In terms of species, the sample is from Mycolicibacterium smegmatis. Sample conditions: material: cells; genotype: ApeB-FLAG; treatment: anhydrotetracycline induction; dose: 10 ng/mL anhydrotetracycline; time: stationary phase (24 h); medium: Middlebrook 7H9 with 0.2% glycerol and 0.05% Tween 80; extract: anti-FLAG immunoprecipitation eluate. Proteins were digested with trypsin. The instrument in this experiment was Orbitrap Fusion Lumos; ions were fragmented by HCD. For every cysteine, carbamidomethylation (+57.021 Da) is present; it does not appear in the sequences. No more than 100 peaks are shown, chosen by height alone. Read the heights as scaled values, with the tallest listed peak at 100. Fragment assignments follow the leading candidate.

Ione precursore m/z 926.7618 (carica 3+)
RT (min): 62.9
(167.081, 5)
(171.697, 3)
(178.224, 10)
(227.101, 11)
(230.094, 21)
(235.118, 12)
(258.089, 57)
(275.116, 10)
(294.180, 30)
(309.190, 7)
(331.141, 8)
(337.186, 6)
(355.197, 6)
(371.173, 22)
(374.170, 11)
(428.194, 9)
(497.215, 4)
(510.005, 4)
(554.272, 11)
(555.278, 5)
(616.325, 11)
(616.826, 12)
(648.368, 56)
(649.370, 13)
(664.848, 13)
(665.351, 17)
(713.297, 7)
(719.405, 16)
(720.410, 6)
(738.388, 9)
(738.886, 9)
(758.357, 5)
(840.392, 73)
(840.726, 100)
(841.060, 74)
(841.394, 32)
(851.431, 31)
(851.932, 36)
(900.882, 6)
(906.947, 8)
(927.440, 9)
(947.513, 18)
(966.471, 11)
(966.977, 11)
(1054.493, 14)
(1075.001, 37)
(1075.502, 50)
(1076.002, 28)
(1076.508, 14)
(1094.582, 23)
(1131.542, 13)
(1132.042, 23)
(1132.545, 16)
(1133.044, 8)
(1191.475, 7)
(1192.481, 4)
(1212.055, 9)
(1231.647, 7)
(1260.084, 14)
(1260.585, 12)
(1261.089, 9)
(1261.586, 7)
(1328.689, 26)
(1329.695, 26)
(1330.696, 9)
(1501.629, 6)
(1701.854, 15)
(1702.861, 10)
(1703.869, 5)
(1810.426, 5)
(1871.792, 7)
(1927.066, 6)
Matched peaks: 294.180 = y2+; 648.368 = y6+; 719.405 = y7+; 947.513 = y9+; 1094.582 = y10+; 1231.647 = y11+; 616.325 = y11++; 1328.689 = y12+; 664.848 = y12++; 738.388 = y13++; 1701.854 = y15+; 851.431 = y15++; 966.471 = y17++; 1075.001 = y19++; 1131.542 = y20++; 1260.084 = y22++; 840.392 = y22+++; 906.947 = y16-H2O++; 227.101 = int EP; 230.094 = int PC-CO; 235.118 = int PH; 258.089 = int PC; 331.141 = int CLG; 355.197 = int PGTV; 371.173 = int PCL; 374.170 = int PEF; 428.194 = int PCLG; 497.215 = int PHFD; 616.826 = y11++ isotope; 649.370 = y6+ isotope; 665.351 = y12++ isotope; 720.410 = y7+ isotope; 738.886 = y13++ isotope; 840.726 = y22+++ isotope; 841.060 = y22+++ 2nd isotope; 841.394 = y22+++ 3rd isotope; 851.932 = y15++ isotope; 966.977 = y17++ isotope; 1075.502 = y19++ isotope; 1076.002 = y19++ 2nd isotope; 1076.508 = y19++ 3rd isotope; 1132.042 = y20++ isotope; 1132.545 = y20++ 2nd isotope; 1133.044 = y20++ 3rd isotope; 1260.585 = y22++ isotope; 1261.089 = y22++ 2nd isotope; 1261.586 = y22++ 3rd isotope; 1329.695 = y12+ isotope; 1330.696 = y12+ 2nd isotope; 1702.861 = y15+ isotope; 1703.869 = y15+ 2nd isotope
Proposed sequence: AGMPCLGCTEPEFPHFDLAPGTVFK
Probability correct: 99%
Could also be: none
Modified residues: only the fixed ones
Precursor mass error: -0.6 ppm
Cleavages seen: 13 of 24
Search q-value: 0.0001
Organism: Mycolicibacterium smegmatis
Order not fixed by the main ion series: A1-M3, P4-C5, G7-C8, T9-E10, P11-E12, D17-L18, P20-V23, F24-K25